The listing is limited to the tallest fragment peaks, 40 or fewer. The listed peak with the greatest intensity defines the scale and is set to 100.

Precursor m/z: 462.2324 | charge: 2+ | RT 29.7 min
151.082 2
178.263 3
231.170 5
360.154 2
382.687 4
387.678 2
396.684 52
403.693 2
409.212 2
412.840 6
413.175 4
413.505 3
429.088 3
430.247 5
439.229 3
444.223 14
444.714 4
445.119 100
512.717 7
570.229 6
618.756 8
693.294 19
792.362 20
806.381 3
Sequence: HPSEGGQVL
Chance of being right: 90%
Modifications: none; Calculated monoisotopic mass: 922.4508 Da; Mass error: -0.6 ppm; Matched intensity: 35%; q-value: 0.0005; Observed mass: 922.450 Da
Ions assigned: 231.170 is y2; 387.678 is b8-H2O(2+); 396.684 is b8(2+); 693.294 is b7; 792.362 is b8

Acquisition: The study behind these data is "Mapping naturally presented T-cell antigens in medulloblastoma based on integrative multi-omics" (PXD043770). The sample comes from Homo sapiens. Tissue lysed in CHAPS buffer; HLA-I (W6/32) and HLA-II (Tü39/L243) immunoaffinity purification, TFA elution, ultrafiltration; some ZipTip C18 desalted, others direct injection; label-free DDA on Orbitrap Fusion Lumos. Sample details: material: brain tumor tissue; clinical group: medulloblastoma; extract: HLA class I immunoprecipitation (W6/32). The experiment did not involve protease digestion of the sample. Instrument = Orbitrap Fusion Lumos; fragmentation = CID.